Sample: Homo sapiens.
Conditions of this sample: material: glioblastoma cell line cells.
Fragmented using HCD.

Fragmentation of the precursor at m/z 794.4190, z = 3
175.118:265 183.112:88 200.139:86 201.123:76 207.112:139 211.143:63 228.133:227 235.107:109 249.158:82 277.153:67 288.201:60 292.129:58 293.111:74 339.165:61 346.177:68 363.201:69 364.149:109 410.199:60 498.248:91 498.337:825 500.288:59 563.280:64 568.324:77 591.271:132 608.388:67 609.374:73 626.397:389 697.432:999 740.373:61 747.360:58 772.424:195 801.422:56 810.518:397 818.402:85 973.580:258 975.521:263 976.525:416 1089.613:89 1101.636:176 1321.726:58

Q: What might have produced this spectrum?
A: GVAYEAPSLATGYGAYLAQPLLR
Reliability: 0.99

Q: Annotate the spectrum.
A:
y1	175.118
int(SL-H2O)	183.112
a3	200.139
int(SL)	201.123
int(AY-CO)	207.112
int(PL)	211.143
b3	228.133
int(AY)	235.107
int(YL-CO)	249.158
int(YL)	277.153
y2	288.201
int(YGA)	292.129
int(YE)	293.111
int(AYE)	364.149
y4	498.337
a6	563.280
b6	591.271
y5-NH3	609.374
y5	626.397
y6	697.432
y7	810.518
y8	973.580
y10	1101.636
y12	1321.726